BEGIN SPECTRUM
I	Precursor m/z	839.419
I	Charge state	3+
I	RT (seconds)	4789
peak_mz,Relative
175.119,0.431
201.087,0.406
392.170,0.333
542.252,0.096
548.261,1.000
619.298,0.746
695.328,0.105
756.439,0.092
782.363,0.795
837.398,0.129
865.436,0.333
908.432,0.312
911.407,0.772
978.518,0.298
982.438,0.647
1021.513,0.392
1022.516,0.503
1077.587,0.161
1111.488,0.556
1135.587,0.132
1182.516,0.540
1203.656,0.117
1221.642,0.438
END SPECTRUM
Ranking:
1. LESVHEGILVSGIAEAEYAGVC(+57.02)GR (0.99)
Modified residues: carbamidomethylation on C22 | Calculated monoisotopic mass: 2515.2377 Da | Share of listed intensity explained: 82% | Order taken from the database: L1-E6, G7-I8, S11-G12, G20-V21, C22-G23
Matched peaks: y5 548.261 | y7 782.363 | y8 911.407 | y6 619.298 | y9 982.438 | y10 1111.488 | y11 1182.516 | b12 1221.642 | y1 175.119 | AE internal 201.087 | y3 392.170 | b8 865.436 | b9 978.518 | b10 1077.587 | b12-H2O 1203.656 | b6 695.328

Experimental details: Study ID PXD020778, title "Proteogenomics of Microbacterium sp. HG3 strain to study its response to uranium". Material from Microbacterium sp. was analysed. Sample conditions: strain: HG3. Digestion of the proteins employed trypsin. The spectra were recorded on Q Exactive HF.